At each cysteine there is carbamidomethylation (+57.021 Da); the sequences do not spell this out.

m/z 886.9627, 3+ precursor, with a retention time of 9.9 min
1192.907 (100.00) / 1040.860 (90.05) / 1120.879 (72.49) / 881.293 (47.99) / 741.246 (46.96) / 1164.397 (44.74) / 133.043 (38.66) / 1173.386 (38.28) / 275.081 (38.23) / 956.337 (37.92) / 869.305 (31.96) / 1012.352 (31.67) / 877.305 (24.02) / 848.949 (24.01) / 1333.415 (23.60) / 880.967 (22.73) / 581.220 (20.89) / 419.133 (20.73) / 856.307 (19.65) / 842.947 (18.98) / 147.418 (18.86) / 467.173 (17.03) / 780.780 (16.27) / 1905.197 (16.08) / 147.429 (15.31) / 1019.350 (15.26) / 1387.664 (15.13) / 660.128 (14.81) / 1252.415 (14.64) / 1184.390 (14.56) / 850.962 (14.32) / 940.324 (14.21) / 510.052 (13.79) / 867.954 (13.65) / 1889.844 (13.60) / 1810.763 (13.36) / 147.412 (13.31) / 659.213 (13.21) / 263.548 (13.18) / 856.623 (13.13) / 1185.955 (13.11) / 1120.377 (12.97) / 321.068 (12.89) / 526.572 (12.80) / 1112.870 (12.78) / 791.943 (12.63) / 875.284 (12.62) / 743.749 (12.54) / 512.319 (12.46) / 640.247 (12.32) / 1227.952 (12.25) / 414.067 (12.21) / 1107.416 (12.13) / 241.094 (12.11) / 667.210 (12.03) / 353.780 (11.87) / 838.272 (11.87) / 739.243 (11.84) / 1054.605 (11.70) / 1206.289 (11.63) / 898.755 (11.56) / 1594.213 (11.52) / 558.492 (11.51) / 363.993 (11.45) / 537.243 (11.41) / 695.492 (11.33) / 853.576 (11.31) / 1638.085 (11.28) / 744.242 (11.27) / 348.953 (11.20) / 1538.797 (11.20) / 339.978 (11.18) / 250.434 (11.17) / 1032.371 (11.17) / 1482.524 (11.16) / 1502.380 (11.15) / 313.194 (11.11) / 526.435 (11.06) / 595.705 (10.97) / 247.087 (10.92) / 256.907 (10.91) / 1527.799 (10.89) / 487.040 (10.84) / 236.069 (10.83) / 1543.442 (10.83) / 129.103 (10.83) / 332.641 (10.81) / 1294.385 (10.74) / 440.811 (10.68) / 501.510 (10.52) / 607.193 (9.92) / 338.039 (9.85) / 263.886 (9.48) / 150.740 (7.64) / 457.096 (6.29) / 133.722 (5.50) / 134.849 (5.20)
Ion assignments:
467.173  y3
581.220  y4
741.246  y5
869.305  y6
956.337  y7
1173.386  y9
1333.415  y10
667.210  y10++
739.243  y12++
940.324  y16++
1012.352  y18++
1040.860  y19++
1120.879  y20++
1164.397  y21++
1192.907  y22++
848.949  y23+++
867.954  y24+++
275.081  b3
419.133  b5
743.749  b16++
129.103  y1-H2O
1184.390  y22-NH3++
247.087  a3
880.967  precursor-H2O+++
881.293  precursor-NH3+++
321.068  CC internal
133.043  immonium C(cam)
Assignment: GGCGSCGGSKGGCGSCGCSQCNCCK 0.99
Formula: C91H151N37O40S8
Theoretical neutral mass: 2657.8685 Da
Mass error: -0.8 ppm
Matched intensity: 50%
Neutral mass: 2657.866 Da

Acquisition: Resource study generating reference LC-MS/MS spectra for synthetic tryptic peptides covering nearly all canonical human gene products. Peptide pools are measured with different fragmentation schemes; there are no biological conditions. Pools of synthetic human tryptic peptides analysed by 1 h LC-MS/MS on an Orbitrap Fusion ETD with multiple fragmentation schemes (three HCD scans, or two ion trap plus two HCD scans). Experimental condition: run type: standard. Ion dissociation was performed by HCD. Origin: chemical peptide synthesis.